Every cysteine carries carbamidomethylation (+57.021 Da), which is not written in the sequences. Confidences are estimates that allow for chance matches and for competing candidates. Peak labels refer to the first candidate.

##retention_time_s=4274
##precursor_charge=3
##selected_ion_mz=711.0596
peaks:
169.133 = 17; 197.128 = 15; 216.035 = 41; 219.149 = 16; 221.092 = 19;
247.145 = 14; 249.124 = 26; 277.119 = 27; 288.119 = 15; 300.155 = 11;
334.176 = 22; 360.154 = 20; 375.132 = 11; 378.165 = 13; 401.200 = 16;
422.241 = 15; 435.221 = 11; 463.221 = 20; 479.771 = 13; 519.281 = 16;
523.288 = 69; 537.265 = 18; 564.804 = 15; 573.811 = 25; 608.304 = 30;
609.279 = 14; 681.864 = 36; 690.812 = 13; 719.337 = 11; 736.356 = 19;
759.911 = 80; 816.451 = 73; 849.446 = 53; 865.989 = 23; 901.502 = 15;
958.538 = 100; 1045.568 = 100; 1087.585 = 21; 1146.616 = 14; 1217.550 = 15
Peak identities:
288.119,internal SEA
300.155,internal EAV
401.200,b4
519.281,y10^2
681.864,y13^2
759.911,y15^2
816.451,y16^2
865.989,y17^2
901.502,y18^2
Putative IDs: {"LSEAVLGVPLDGGDRHGAVLR": 0.90}
Mods: none; Mass error: +1.1 ppm; Bond coverage: 6 of 20; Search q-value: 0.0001; Protein: ATP-dependent (S)-NAD(P)H-hydrate dehydratase (NAXD, E1BNQ4); Position in protein: 195-215; Precursor neutral mass: 2130.157 Da; Order taken from the database: L1-E3, G7-V8, P9-D11, G12-R21

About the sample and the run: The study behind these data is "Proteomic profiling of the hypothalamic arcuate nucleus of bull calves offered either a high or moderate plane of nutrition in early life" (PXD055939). Organism: Bos taurus. Experimental condition: material: hypothalamic arcuate nucleus. Proteins were cut into peptides with trypsin. Fragment spectra were generated by HCD and measured on Q Exactive HF.